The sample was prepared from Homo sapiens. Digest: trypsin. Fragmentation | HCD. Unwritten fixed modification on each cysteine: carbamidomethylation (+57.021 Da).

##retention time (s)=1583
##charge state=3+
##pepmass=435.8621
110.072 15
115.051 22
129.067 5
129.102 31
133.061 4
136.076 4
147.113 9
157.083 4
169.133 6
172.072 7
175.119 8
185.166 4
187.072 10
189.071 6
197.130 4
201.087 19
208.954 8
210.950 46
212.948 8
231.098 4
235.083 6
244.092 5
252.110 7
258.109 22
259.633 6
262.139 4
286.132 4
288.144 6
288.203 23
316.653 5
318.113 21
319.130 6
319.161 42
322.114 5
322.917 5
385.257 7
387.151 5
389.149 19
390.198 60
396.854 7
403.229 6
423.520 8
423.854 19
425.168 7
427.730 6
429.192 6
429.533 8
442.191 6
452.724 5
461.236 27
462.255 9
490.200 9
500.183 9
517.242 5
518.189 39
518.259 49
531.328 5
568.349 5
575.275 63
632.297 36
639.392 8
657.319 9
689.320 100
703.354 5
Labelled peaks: 147.113 = y1 +K, 262.139 = y2 +D, 319.161 = y3 +G, 390.198 = y4 +A, 461.236 = y5 +A, 518.259 = y6 +G, 259.633 = y6++, 575.275 = y7 +G, 288.144 = y7++, 632.297 = y8 +G, 316.653 = y8++, 689.320 = y9 +G, 189.071 = b2 +MG, 318.113 = b3 +E, 389.149 = b4 +A, 518.189 = b5 +E, 129.102 = y1-H2O, 500.183 = b5-H2O, 490.200 = a5, 115.051 = int(GG), 129.067 = int(GA), 172.072 = int(GGG), 187.072 = int(GE), 201.087 = int(EA), 244.092 = int(AGD), 258.109 = int(GEA), 387.151 = int(GEAE)
Interpretation: MGEAEVGGGGAAGDK, probability 99%
Mods: none; Formula: C51H84N16O22S; Calculated mass: 1304.5667 Da; Explained intensity: 68%; Cleavages seen: 13 of 14; Protein match: MRG/MORF4L-binding protein (MRGBP, Q9NV56); Position in protein: 1-15; Order not shown by the fragments: M1-G2